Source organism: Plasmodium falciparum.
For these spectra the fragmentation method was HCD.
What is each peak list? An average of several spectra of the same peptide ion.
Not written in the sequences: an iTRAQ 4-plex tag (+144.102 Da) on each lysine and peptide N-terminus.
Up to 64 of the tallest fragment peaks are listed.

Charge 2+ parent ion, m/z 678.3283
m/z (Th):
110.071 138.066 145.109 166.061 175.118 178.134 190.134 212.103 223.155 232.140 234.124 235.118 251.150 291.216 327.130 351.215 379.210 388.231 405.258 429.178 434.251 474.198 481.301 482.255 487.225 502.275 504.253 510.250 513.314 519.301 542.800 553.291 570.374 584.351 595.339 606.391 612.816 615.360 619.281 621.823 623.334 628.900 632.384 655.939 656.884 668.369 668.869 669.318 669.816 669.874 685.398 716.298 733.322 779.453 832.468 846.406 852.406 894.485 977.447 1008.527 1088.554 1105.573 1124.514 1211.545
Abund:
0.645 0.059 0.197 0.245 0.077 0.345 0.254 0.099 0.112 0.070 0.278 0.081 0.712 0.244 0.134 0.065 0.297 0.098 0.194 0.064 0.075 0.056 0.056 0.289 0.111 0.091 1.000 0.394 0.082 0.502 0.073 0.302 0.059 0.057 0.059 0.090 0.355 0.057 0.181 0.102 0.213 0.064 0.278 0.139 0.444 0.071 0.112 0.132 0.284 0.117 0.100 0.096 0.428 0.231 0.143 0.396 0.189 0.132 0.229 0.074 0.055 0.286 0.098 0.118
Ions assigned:
y1 +R: 175.118
y4 +NTN: 504.253
y5 +D: 619.281
y6 +N: 733.322
y7 +I: 846.406
y8 +M: 977.447
y9 +F: 1124.514
b1 +S: 232.140
b2 +F: 379.210
b3 +M: 510.250
b4 +I: 623.334
b6 +ND: 852.406
y4-NH3: 487.225
y6-NH3: 716.298
a2: 351.215
a3: 482.255
a4: 595.339
p-H2O^2: 669.318
p-NH3^2: 669.816
int. MIND: 474.198
cleaved tag: 145.109
Candidates, best first:
#1 SFMINDNTNR (confidence 0.99)
Modifications: only the fixed ones
Formula: C53[13C]3H90N17[15N]O19S
Calculated monoisotopic mass: 1354.6421 Da
Share of listed intensity explained: 38%
Bonds covered: 7 of 9
Order not shown by the fragments: N7-N9